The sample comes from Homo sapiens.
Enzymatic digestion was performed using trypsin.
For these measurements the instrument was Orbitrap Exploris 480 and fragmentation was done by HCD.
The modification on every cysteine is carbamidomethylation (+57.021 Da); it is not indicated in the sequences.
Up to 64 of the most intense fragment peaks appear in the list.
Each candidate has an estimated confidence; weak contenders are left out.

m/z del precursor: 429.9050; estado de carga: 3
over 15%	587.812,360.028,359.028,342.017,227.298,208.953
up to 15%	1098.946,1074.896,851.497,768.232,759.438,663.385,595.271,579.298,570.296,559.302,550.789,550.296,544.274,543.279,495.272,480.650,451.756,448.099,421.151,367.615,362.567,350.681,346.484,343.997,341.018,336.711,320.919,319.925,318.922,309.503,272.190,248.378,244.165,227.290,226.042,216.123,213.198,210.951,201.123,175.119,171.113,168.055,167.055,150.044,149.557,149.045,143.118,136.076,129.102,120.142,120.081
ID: LGQSTEELRVR (prob. 0.99)
Mods: none
Bond coverage: 7 of 10
Protein match: Apolipoprotein E (APOE, P02649)
Protein positions: 144-154
Precursor neutral mass: 1286.693 Da
Residues the ladder does not order: T5-E6, L8-V10
Matched peaks: 143.118 is a2, 171.113 is b2, 175.119 is y1, 272.190 is y4(2+), 336.711 is y5(2+), 451.756 is y7(2+), 495.272 is y8(2+), 550.296 is y9-H2O(2+), 550.789 is y9-NH3(2+), 559.302 is y9(2+), 579.298 is y10-NH3(2+), 587.812 is y10(2+)